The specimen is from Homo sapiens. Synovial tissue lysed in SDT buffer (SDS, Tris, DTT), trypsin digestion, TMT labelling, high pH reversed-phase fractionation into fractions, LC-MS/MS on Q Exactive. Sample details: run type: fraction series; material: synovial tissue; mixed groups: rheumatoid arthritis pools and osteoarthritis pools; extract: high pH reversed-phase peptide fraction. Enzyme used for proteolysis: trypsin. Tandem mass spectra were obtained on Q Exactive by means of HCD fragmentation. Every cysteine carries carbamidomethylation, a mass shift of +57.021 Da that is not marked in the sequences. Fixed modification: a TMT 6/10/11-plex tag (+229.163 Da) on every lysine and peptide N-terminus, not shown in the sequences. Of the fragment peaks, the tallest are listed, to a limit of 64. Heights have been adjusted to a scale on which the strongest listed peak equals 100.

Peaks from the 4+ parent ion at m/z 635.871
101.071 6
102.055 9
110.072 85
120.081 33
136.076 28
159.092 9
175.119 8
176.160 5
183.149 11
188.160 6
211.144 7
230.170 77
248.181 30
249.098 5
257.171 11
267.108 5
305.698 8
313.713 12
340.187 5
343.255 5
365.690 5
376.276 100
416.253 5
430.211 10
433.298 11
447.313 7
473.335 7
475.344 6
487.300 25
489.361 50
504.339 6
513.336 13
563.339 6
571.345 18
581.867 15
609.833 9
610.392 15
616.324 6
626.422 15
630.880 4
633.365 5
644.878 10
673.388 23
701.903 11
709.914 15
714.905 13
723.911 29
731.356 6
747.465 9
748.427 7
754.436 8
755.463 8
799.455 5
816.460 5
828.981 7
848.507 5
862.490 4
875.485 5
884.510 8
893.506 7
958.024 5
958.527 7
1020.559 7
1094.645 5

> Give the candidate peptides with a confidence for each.
WAEKPAFGTPLEEHLK
Posterior probability: 0.99

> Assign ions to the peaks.
y1+ at 376.276; y2+ at 489.361; y3+ at 626.422; y3++ at 313.713; y4+ at 755.463; y5+ at 884.510; y7+ at 1094.645; b1+ at 416.253; b3+ at 616.324; b4++ at 487.300; b6++ at 571.345; b7++ at 644.878; b8++ at 673.388; b9++ at 723.911; b11++ at 828.981; b12++ at 893.506; b13++ at 958.024; b9-H2O++ at 714.905; internal PL-CO at 183.149; internal PL at 211.144; internal EH-H2O at 249.098; internal EH at 267.108; internal PLE at 340.187; Imm-E at 102.055; Imm-H at 110.072; Imm-F at 120.081; Imm-W at 159.092; tag ion at 230.170; b13++ iso1 at 958.527

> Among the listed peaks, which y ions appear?
y1, y2, y3, y4, y5 and y7.

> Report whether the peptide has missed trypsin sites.
The peptide contains none.

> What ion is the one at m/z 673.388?
At m/z 673.388: b8++, corresponding to the first 8 residues (WAEKPAFG), charge 2+.

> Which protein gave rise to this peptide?
Rho GTPase-activating protein 17 (ARHGAP17, Q68EM7), residues 244 to 259.